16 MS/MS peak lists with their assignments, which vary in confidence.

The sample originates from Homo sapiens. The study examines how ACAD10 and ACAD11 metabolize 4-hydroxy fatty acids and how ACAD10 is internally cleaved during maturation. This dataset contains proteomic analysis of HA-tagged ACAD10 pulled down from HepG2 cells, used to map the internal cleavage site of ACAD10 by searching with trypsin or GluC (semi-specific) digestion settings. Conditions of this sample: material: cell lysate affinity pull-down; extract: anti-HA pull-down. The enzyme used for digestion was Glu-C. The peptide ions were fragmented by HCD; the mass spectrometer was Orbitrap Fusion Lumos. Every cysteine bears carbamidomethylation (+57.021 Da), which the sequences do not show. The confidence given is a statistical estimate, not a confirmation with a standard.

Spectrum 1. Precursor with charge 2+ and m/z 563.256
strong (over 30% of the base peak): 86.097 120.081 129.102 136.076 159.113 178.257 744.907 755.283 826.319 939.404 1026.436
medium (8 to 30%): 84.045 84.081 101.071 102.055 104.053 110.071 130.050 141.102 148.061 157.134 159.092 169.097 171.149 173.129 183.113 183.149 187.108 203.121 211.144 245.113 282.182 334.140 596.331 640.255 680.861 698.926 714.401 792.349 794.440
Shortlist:
1. VSLADLQNDE and a sodium ion in place of a proton (+21.982 Da), position not fixed by the fragments (prob. 90%)
Peak labels:
826.32: y7
86.10: imm L/I
1026.44: y9
939.40: y8
755.28: y6
159.11: a2
187.11: b2
640.26: y5
148.06: y1
84.05: imm E-H2O
282.18: b3-H2O
101.07: imm Q
102.06: imm E
169.10: b2-H2O
130.05: y1-H2O

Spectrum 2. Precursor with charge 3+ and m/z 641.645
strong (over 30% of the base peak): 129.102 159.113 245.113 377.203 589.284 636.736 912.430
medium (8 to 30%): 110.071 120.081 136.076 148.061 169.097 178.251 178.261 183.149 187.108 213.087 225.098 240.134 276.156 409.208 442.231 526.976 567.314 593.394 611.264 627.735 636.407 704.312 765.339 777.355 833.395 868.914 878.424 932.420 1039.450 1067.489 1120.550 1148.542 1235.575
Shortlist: none found

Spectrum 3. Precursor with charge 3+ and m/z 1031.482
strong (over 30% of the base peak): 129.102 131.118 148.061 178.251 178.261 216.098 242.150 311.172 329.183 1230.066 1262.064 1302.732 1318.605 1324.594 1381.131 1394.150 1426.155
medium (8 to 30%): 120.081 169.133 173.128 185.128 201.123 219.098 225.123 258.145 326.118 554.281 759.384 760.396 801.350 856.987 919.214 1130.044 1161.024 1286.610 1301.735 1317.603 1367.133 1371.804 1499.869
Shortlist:
1. LQSQISDTSVVLSM[+15.9949]DNSRSLDMDSIIAE plus a sodium ion in place of a proton (+21.982 Da), site not determined (prob. 25%)
2. LQSQISDTSVVLSMDNSRSLDM[+15.9949]DSIIAE with a sodium ion in place of a proton (+21.982 Da); the site is not settled (prob. 15%)
3. another sequence or form (prob. 60%)
Peak labels for the leading candidate:
242.15: b2
1262.06: y23++
1426.16: y26++
1230.07: y23-CH4SO++
1318.61: y24++
311.17: b3-H2O
1394.15: y26-CH4SO++
329.18: b3
1381.13: b25++
148.06: y1
1324.59: b24++
219.10: y2
1286.61: y24-CH4SO++
225.12: b2-NH3

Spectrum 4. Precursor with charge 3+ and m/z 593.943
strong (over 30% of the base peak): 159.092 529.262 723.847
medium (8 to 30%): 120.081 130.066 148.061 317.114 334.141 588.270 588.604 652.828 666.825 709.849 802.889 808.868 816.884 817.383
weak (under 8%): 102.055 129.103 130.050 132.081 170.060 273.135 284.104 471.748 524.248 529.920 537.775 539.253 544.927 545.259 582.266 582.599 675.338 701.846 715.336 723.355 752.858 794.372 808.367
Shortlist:
1. SSRGGVRGGQDQFNWE (prob. 90%)
Peak labels:
723.85: b14++
529.26: b11++
159.09: imm W
666.83: b13++
588.60: precursor-NH3+++ iso1
148.06: y1
817.38: b15++ iso1
588.27: precursor-NH3+++
334.14: y2
816.88: b15++
120.08: imm F
808.87: b15-NH3++ iso1
808.37: b15-NH3++
715.34: b14-NH3++
130.05: y1-H2O
471.75: b10++
794.37: y14-H2O++
102.06: imm E

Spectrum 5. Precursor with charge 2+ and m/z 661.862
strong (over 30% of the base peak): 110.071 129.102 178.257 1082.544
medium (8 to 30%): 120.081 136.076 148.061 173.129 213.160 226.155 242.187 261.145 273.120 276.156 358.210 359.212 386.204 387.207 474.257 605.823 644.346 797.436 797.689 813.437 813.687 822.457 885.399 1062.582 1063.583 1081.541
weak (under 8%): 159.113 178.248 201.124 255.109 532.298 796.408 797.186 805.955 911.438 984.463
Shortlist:
1. LKGLDVDSLVIE plus a sodium ion in place of a proton (+21.982 Da), site not determined (prob. 40%)
2. another sequence or form (prob. 60%)
Peak labels:
1081.54: y10
148.06: y1
1063.58: b10 iso1
1062.58: b10
261.15: y2
242.19: b2
911.44: y8
796.41: y7

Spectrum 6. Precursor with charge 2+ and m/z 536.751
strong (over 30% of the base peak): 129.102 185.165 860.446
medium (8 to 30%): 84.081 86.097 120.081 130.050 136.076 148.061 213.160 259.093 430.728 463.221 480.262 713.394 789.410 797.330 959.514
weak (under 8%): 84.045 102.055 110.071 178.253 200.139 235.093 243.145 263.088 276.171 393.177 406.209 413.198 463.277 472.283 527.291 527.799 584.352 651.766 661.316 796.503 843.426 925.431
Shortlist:
1. FKNKYEDE (prob. 50%)
2. another sequence or form (prob. 50%)
Peak labels:
148.06: y1
84.08: imm K-NH3
797.33: y6
120.08: imm F
130.05: y1-H2O
463.22: b7++
136.08: imm Y
102.06: imm E
263.09: y2
84.05: imm E-H2O
276.17: b2

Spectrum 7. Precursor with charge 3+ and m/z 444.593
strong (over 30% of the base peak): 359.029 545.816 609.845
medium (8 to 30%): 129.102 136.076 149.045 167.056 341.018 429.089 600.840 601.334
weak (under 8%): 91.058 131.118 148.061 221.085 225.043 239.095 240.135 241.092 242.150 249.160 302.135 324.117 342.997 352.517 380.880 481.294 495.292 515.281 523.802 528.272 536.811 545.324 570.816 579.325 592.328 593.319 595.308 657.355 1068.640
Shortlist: unidentified

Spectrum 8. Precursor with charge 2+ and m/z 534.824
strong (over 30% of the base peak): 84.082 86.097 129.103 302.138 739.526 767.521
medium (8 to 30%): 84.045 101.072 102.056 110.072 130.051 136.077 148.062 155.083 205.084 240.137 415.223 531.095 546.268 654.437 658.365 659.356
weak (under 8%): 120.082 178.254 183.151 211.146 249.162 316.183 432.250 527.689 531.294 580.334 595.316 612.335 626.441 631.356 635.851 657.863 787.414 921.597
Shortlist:
1. TAVRLLLPGE (prob. 90%)
Peak labels:
767.52: b7
302.14: y3
86.10: imm L/I
739.53: a7
654.44: b6
148.06: y1
84.05: imm E-H2O
155.08: b2-H2O
205.08: y2
102.06: imm E
130.05: y1-H2O
415.22: y4
183.15: int. LP-CO
921.60: b9
626.44: a6
211.15: int. LP

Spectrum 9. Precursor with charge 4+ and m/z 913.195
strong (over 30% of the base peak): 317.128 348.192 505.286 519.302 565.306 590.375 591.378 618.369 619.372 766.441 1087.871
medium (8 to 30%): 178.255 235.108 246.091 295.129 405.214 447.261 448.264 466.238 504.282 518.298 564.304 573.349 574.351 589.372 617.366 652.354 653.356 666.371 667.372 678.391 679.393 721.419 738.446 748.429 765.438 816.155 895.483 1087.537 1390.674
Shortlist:
1. MNAAPGVDLTQLLNNMRSQYEQLAEQNRKDAE via the M+2 peak (prob. 55%)
2. another sequence or form (prob. 45%)
Peak labels:
1087.87: y28+++ iso1
317.13: b3
1087.54: y28+++
246.09: b2

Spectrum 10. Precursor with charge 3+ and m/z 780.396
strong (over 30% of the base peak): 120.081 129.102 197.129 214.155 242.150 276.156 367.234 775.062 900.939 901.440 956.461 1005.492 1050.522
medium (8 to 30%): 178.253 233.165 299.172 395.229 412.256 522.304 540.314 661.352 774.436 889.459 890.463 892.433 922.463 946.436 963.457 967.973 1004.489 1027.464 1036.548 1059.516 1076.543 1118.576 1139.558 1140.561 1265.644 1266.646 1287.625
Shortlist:
1. QLGLQPSESIFLDDLGTNLKE with a sodium ion in place of a proton (+21.982 Da); the site is not settled (prob. 40%)
2. another sequence or form (prob. 60%)
Peak labels:
120.08: imm F
214.16: a2
276.16: y2
242.15: b2
522.30: b5-H2O
299.17: b3
661.35: y6
922.46: b9-H2O
395.23: b4-NH3
412.26: b4
890.46: y8 iso1
540.31: b5
889.46: y8
1139.56: y10
774.44: y7

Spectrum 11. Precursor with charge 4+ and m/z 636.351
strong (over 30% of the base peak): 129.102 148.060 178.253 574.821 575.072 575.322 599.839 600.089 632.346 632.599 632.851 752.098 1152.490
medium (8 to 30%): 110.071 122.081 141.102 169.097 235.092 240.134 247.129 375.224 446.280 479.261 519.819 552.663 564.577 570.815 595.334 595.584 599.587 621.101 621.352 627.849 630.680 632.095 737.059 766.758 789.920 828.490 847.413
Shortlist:
1. GSRLIKVHLDKAQQNNVEHKVE (prob. 60%)
2. another sequence or form (prob. 40%)
Peak labels:
632.85: precursor-NH3++++ iso3
632.60: precursor-NH3++++ iso2
632.35: precursor-NH3++++ iso1
148.06: y1
632.10: precursor-NH3++++
446.28: b8++
110.07: imm H
375.22: y3
247.13: y2

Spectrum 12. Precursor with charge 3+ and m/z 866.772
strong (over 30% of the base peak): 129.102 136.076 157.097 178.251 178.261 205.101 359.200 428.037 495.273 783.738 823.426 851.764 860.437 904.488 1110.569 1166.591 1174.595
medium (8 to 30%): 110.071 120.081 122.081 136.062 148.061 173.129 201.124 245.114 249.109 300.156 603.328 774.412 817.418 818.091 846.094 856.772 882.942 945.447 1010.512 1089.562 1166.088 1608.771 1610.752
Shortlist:
1. TMQSLNDRLASYLDRVRSLETE via the M+1 peak (prob. 90%)
Peak labels:
495.27: y8++
860.44: precursor-H2O+++
1166.59: b20-NH3++
1174.60: y20-NH3++
205.10: a2
904.49: y15++
136.08: imm Y
1608.77: b14
148.06: y1
249.11: y2
882.94: b15++

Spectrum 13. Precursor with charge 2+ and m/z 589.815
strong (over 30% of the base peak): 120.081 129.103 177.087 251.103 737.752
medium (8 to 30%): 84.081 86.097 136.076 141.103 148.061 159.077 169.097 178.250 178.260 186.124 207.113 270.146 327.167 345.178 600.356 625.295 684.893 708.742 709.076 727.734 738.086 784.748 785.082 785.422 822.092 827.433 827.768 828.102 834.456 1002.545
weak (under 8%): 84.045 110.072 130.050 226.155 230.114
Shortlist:
1. MKLNISFPATG (prob. 85%)
2. another sequence or form (prob. 15%)
Peak labels:
177.09: y2
120.08: imm F
834.46: b7
86.10: imm L/I
327.17: y4-H2O
345.18: y4
84.08: imm K-NH3
1002.55: b9
600.36: b5
270.15: int. PAT
159.08: y2-H2O
230.11: y3-H2O

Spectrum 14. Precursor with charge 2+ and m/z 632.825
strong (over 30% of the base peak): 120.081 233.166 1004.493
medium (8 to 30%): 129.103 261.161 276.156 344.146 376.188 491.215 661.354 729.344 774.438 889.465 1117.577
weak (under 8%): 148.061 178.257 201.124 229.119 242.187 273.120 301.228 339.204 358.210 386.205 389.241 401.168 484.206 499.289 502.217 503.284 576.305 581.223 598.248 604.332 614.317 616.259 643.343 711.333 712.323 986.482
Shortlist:
1. FLDDLGTNLKE (prob. 99%)
Peak labels:
233.17: a2
120.08: imm F
1004.49: y9
661.35: y6
261.16: b2
276.16: y2
774.44: y7
889.47: y8
344.15: int. LDD
491.22: b4
376.19: b3
386.21: int. LGTN
503.28: y4
986.48: y9-H2O
273.12: int. GTN
389.24: y3
604.33: y5
242.19: int. LK
229.12: int. LD
643.34: y6-H2O
148.06: y1
201.12: int. LD-CO
401.17: int. DDLG

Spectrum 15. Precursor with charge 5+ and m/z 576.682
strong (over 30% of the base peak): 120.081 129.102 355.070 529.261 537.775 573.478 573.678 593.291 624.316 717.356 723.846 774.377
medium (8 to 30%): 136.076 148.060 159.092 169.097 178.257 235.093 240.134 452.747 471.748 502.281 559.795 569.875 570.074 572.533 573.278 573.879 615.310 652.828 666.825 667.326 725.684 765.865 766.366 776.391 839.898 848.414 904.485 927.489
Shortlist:
1. SSRGGVRGGQDQFNWEDVKTDKQRE (prob. 90%)
Peak labels:
593.29: b12++
529.26: b11++
573.48: precursor-NH3^5 iso1
717.36: y11++
120.08: imm F
624.32: y10++
723.85: b14++
573.68: precursor-NH3^5 iso2
774.38: y12++
559.80: y9++
148.06: y1
159.09: imm W
471.75: b10++
667.33: b13++ iso1
573.28: precursor-NH3^5
666.83: b13++
776.39: y6
766.37: y12-NH3++ iso1
765.87: y12-NH3++
502.28: y8++
615.31: y10-H2O++
573.88: precursor-NH3^5 iso3
904.49: y7
452.75: y7++

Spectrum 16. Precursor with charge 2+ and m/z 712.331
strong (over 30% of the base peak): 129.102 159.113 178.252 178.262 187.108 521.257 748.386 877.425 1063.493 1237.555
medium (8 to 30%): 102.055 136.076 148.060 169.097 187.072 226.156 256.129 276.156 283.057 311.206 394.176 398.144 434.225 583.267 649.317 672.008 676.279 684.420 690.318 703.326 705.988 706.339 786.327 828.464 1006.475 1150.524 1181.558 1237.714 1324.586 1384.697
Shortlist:
1. VSSSGQ[+0.9840]EVQSSAKE (prob. 99%)
Peak labels:
1237.56: y12
1063.49: y10
187.11: b2
877.43: y8
521.26: y5
748.39: y7
159.11: a2
1324.59: y13
1150.52: y11
276.16: y2
256.13: b3-H2O
1006.48: y9
649.32: y6
434.23: y4
187.07: int. GQ[+0.9840]
169.10: b2-H2O
676.28: b7
703.33: precursor-H2O++
148.06: y1
102.06: imm E